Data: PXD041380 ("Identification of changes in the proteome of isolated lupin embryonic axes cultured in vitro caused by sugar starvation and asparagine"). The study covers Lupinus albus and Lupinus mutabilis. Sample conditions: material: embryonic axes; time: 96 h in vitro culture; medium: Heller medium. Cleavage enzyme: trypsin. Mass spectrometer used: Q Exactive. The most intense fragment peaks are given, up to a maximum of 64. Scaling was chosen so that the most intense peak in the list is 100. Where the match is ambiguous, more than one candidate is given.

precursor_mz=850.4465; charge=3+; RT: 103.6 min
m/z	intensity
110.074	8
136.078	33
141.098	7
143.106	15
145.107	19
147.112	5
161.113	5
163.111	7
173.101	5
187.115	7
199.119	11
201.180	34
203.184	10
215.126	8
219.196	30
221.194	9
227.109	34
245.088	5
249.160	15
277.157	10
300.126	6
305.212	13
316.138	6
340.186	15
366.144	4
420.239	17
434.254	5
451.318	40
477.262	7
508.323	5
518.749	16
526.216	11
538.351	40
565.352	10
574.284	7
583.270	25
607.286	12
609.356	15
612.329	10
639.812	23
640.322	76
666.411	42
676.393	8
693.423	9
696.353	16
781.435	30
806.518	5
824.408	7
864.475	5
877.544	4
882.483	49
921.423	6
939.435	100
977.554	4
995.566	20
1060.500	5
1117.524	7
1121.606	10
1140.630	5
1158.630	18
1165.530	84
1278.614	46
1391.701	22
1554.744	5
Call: (itraq8)-DGYPSDPELIYLTDGASK(itraq8) (confident)
Formula: C100[13C]14H177N25[15N]2O38; Calculated mass: 2548.3158 Da; Error: +0.7 ppm; Explained intensity: 60%; Precursor neutral mass: 2548.318 Da; Order not fixed by the main ion series: P4-S5, P7-E8, G15-A16
Peaks accounted for: 939.435: b6+; 1165.530: b8+; 640.322: b3+; 882.483: y6+; 1278.614: b9+; 666.411: y4+; 538.351: y2+; 451.318: y1+; 781.435: y5+; 1391.701: b10+; 995.566: y7+; 1158.630: y8+; 420.239: b1+; 340.186: internal PEL; 249.160: internal IY-CO; 305.212: tag ion; 526.216: internal PSDPE; 277.157: internal IY; 612.329: a3+; 824.408: b5+; 477.262: b2+; 921.423: b6-H2O+; 864.475: y6-H2O+; 1140.630: y8-H2O+; 977.554: y7-H2O+